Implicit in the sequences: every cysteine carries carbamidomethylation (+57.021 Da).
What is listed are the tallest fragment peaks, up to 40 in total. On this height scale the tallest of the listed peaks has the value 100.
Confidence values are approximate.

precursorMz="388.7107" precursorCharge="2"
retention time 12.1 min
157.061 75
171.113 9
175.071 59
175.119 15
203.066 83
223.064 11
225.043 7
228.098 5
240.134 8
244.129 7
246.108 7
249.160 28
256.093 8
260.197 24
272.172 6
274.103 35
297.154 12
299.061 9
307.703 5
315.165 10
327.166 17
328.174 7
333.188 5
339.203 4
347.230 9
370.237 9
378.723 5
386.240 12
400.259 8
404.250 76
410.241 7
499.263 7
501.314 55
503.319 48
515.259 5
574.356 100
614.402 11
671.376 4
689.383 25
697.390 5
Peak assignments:
y2 260.197
y3 347.230
y4 404.250
y5 503.319
y6 574.356
y7 689.383
b2 203.066
b3 274.103
y4-H2O 386.240
y7-H2O 671.376
b3-H2O 256.093
a2 175.071
a3 246.108
int(AV) 171.113
int(VGS) 244.129
int(AVGS) 315.165
ID: SDAVGSIK (confidence 0.99)
Molecular formula: C32H57N9O13; Theoretical neutral mass: 775.4076 Da; Precursor error: -0.9 ppm; Intensity explained: 61%; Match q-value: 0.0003

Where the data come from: The sample under study is from Nicotiana benthamiana. The sample: material: leaf; treatment: biotin labelling; time: 30 min; extract: streptavidin enrichment of biotinylated proteins. Enzyme: trypsin. The measurements used Q Exactive as the mass spectrometer and HCD for fragmentation.